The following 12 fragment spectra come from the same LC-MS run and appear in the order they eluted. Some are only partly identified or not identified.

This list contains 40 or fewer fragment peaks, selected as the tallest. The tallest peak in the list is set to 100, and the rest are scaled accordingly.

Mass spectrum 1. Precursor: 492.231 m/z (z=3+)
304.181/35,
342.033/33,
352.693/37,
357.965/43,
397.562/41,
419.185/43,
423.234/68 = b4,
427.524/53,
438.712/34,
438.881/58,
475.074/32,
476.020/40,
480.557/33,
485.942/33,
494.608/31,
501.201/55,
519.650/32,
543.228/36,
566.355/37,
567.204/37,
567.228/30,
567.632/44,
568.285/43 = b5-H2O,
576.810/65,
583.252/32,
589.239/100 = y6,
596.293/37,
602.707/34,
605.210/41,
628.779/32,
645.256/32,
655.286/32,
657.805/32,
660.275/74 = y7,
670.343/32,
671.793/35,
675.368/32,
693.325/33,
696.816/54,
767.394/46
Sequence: AIHTYTQAGSHM[Oxidation]AA
Certainty: 0.90
Bond coverage: 3 of 13 | Organism: Mus musculus

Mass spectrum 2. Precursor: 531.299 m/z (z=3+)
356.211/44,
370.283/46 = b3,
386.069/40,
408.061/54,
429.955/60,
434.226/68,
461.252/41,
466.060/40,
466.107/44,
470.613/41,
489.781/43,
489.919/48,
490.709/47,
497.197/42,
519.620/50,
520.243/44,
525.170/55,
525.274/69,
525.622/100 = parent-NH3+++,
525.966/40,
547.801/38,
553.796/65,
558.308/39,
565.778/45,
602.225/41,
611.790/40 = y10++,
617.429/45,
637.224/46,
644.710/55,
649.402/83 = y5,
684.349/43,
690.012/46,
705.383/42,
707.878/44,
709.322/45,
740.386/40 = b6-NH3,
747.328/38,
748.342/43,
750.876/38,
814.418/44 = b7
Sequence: KKLEEEGEQFVKK
Certainty: 0.85
Close rivals: anything else (0.15)
Bond coverage: 3 of 12 | Organism: Mus musculus

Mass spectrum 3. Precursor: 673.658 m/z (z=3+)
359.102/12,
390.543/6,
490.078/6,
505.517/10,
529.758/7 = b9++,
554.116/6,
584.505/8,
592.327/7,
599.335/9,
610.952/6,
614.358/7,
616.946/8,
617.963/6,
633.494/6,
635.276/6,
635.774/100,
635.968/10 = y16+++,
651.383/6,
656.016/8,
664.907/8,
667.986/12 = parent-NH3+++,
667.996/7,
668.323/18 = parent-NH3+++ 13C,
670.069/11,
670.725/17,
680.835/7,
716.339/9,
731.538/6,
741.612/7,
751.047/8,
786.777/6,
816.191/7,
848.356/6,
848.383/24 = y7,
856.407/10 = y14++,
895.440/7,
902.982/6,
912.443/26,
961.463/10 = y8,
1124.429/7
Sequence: LGHHTPFMHLGMAHNYR
Certainty: 0.60
Close rivals: anything else (0.40)

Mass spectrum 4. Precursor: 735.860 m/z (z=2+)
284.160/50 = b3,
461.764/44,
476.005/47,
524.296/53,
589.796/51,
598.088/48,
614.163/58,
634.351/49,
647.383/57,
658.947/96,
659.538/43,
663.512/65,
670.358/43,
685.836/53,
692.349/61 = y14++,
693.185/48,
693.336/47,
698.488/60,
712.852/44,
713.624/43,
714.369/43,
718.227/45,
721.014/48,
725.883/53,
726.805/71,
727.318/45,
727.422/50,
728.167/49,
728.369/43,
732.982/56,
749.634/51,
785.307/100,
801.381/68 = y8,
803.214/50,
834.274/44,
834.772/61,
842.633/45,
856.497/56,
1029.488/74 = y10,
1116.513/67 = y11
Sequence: SPVASVESASGETLH
Certainty: 0.90
Bond coverage: 5 of 14 | Organism: Mus musculus

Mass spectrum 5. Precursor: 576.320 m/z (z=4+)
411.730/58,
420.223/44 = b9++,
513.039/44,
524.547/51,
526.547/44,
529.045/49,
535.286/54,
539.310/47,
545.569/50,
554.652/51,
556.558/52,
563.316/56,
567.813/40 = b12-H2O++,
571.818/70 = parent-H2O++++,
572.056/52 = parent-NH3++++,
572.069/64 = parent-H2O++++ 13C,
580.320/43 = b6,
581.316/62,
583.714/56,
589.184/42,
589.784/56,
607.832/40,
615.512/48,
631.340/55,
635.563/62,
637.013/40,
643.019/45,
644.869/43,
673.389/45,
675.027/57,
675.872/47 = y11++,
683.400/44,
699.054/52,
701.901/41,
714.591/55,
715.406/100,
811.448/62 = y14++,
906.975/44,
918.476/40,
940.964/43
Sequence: ASVKGHTTGLSLNNERLYKLT
Certainty: 0.90
Bond coverage: 4 of 20 | Organism: Mus musculus

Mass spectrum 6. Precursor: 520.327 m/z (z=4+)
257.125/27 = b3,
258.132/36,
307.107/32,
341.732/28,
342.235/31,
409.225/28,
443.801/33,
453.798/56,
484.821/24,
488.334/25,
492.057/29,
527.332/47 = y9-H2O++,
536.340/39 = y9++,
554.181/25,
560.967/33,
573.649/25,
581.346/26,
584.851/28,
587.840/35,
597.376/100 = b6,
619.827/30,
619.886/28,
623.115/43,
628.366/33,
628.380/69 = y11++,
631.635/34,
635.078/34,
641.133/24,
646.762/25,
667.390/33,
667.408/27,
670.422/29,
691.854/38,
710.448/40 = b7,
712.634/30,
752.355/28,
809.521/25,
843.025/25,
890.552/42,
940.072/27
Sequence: AGQLKVIIPSPKRPVKLFS
Certainty: 0.90
Bond coverage: 5 of 18 | Organism: Mus musculus

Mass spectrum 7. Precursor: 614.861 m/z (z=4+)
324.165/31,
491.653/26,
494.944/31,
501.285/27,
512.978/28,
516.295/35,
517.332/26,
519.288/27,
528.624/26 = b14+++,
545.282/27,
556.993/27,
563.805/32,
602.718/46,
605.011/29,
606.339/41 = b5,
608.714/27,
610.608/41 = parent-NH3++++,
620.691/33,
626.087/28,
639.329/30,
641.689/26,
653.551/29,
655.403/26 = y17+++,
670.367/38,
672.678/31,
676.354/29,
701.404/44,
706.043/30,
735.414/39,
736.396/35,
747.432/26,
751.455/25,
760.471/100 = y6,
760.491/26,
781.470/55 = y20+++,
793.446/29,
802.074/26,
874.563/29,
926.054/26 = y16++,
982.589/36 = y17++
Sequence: NLQHLHITGNKVDILPKQLFK
Certainty: 0.85
Close rivals: AYNLALPKQYVAHILTLKLVST (0.05)
More than one peptide fits the precursor and some of the fragments.
Bond coverage: 5 of 20 | Organism: Mus musculus

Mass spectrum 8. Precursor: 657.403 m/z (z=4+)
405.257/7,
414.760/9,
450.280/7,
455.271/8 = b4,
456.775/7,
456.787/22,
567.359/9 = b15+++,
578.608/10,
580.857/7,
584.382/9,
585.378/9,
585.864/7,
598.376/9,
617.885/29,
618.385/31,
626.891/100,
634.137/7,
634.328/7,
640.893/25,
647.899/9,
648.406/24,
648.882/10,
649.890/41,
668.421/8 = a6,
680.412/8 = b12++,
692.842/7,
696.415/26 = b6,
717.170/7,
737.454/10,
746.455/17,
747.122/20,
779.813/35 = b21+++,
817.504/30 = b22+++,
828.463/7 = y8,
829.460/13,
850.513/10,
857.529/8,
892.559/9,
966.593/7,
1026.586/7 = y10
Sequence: RQGLLQPEKPIVLKVVPRDAVITG
Certainty: 0.45
Close rivals: RQGILQPEKPIVLKVVPRDAVITG (0.45)
The I/L forms fit the peaks equally well.

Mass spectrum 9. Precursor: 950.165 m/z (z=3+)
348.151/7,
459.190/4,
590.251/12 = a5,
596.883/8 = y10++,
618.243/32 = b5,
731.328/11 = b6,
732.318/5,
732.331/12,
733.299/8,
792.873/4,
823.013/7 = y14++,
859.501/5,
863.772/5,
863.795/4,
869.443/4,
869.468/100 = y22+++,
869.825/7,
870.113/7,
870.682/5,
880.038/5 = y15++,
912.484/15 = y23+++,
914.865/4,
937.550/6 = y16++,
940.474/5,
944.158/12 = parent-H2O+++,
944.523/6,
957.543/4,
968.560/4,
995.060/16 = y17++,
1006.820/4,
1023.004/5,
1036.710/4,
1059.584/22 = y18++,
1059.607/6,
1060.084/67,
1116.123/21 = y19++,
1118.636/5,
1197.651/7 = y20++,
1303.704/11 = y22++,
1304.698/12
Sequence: [Acetyl]-AEPDYIEDDNPELIRPQKLINPVK
Certainty: 0.90
Bond coverage: 10 of 23 | Organism: Mus musculus

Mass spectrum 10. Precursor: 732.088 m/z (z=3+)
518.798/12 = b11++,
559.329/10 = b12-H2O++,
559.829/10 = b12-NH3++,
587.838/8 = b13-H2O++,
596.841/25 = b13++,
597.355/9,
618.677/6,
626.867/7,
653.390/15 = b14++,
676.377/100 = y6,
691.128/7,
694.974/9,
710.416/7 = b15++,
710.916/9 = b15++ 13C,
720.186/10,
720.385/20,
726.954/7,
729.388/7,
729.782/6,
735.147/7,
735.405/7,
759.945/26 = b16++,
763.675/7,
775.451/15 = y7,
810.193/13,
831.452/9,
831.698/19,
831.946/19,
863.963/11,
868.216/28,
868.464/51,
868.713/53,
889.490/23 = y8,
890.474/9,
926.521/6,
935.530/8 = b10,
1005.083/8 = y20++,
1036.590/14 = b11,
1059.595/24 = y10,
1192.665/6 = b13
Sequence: GQAAARPLVATVGLNVPASVRF
Certainty: 0.90
Bond coverage: 8 of 21 | Organism: Mus musculus

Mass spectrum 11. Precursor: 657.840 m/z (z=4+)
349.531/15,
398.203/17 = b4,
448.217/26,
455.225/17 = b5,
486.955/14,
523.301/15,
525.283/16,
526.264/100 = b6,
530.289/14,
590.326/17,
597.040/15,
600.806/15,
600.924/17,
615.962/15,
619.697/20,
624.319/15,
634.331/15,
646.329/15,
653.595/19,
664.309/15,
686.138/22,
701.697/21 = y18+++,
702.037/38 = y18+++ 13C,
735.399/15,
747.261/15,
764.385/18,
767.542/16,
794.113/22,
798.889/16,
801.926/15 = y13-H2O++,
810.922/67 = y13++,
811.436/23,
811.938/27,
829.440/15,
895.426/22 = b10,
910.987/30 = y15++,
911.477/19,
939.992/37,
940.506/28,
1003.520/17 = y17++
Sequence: PAQTGAPQGSLGEYLFERLTLKHD
Certainty: 0.90
Bond coverage: 7 of 23

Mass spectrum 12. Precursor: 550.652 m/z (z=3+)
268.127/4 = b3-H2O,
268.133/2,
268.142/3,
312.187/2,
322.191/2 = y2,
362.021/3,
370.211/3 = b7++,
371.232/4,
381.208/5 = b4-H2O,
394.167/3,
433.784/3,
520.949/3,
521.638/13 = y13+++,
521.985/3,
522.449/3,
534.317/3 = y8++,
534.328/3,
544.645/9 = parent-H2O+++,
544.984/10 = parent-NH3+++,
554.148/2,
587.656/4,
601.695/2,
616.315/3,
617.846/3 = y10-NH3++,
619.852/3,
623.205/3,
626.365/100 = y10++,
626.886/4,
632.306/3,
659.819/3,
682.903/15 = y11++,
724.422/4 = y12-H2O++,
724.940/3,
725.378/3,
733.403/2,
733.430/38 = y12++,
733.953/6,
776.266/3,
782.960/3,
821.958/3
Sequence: SPTIPSRLYSLLFR
Certainty: 0.90
Bond coverage: 7 of 13 | Organism: Mus musculus

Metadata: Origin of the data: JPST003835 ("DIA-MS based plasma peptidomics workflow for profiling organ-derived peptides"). The sample analysed here came from Mus musculus. Conditions of this sample: material: liver; extract: endogenous peptide extract. The peptides were not produced by a protease digestion step. Measurements were performed with timsTOF HT as the instrument.